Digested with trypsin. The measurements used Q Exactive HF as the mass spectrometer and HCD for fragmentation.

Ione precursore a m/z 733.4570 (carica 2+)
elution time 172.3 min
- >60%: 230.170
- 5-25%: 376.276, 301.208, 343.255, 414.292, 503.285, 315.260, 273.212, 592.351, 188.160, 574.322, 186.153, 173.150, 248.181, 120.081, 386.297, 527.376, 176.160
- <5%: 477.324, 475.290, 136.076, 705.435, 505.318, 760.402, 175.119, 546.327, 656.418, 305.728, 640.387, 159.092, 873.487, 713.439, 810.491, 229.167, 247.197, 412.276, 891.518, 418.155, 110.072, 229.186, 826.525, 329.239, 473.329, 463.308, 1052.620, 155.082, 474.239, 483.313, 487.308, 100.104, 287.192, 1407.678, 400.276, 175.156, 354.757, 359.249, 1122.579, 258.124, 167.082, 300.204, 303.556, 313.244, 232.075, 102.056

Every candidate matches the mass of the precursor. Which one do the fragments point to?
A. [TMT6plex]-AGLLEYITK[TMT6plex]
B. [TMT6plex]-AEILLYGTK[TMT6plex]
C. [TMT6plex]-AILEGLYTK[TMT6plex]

Answer: C

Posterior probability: 99%
What each peak is:
376.276	y1
477.324	y2
640.387	y3
810.491	y5
1052.620	y7
301.208	b1
414.292	b2
527.376	b3
656.418	b4
713.439	b5
826.525	b6
359.249	y1-NH3
273.212	a1
386.297	a2
102.056	E immonium
136.076	Y immonium
230.170	whole tag